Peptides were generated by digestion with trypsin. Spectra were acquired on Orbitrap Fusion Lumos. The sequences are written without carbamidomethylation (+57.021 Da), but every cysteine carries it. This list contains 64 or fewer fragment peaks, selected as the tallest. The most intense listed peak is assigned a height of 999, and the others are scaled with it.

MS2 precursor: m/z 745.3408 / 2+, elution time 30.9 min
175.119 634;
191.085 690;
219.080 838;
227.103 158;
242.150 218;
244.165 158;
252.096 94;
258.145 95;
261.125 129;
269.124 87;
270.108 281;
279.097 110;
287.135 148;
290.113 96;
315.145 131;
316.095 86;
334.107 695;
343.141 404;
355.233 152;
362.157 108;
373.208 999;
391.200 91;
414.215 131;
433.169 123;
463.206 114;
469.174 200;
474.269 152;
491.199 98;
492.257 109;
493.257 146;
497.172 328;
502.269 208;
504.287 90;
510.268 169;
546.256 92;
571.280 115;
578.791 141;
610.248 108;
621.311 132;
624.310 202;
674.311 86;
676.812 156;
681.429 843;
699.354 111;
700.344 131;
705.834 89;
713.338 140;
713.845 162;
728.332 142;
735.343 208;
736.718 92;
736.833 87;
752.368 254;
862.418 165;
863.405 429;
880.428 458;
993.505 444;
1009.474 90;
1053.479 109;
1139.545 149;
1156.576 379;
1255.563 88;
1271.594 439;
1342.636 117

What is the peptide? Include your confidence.
1. M(+15.99)ADYLQQNHPEK, 0.99

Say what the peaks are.
191.09  a2
219.08  b2
227.10  internal PE
242.15  internal LQ
258.15  y2-H2O
270.11  b3-CH4SO
279.10  internal DY
316.10  b3-H2O
334.11  b3
373.21  y3
433.17  b4-CH4SO
469.17  a4
492.26  y4-H2O
497.17  b4
510.27  y4
546.26  b5-CH4SO
578.79  y9^2
610.25  b5
624.31  y5
674.31  b6-CH4SO
713.34  precursor-CH4SO^2
713.85  precursor-CH4SO^2 isotope
735.34  y6-NH3
736.83  precursor-NH3^2
752.37  y6
862.42  y7-H2O
863.41  y7-NH3
880.43  y7
993.51  y8
1053.48  b9-CH4SO
1139.55  y9-NH3
1156.58  y9
1271.59  y10
1342.64  y11